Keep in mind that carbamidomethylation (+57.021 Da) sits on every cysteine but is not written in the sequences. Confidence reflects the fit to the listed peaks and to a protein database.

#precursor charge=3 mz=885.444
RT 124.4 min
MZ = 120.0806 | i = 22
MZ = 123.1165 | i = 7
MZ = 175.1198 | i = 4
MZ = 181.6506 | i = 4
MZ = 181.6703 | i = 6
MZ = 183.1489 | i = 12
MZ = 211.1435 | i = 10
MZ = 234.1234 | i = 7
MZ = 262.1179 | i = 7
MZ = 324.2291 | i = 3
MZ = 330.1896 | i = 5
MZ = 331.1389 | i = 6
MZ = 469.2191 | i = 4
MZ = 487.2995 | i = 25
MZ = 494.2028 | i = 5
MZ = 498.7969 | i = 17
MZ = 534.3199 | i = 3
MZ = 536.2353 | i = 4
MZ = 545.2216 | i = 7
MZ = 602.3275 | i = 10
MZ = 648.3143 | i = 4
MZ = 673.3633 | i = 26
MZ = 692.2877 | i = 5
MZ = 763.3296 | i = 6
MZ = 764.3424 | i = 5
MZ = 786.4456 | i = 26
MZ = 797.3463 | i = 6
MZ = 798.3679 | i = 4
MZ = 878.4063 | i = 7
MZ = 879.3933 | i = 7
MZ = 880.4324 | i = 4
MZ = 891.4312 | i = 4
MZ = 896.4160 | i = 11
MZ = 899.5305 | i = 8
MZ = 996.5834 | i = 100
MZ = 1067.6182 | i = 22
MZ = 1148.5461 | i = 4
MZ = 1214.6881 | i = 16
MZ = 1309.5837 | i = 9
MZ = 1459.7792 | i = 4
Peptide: NFSYGLDVPAMGGMFAPLIADGALAR (99%)
Modifications: none; Molecular formula: C120H184N30O34S2; Calculated monoisotopic mass: 2653.3033 Da; Matched intensity: 85%; Bonds covered: 14 of 25; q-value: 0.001; Protein match: Possible enoyl-CoA hydratase EchA21 (Enoyl hydrase) (Unsaturated acyl-CoA hydratase) (Crotonase) (echA21, P75019); Residues: 62-87; Protein's organism: Mycobacterium tuberculosis; Precursor neutral mass: 2653.310 Da; Residues the ladder does not order: N1-F2, S3-D7, P9-M11, G22-A25
Annotated peaks:
120.08 → imm(F)
175.12 → y1
183.15 → int. PL-CO
211.14 → int. PL
234.12 → a2
262.12 → b2
324.23 → int. PLI
331.14 → b3-H2O
487.30 → y5
494.20 → b4-H2O
498.80 → y10++
534.32 → y11++
545.22 → int. PAMGGM
602.33 → y6
673.36 → y7
786.45 → y8
797.35 → b7
878.41 → b8-H2O
879.39 → b8-NH3
896.42 → b8
899.53 → y9
996.58 → y10
1067.62 → y11
1214.69 → y12
1309.58 → b13
1459.78 → y15

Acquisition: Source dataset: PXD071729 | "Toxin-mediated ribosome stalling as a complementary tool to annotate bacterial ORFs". The sample was taken from Mycobacterium tuberculosis H37Rv. The peptides result from digestion with trypsin. Which instrument? Orbitrap Eclipse.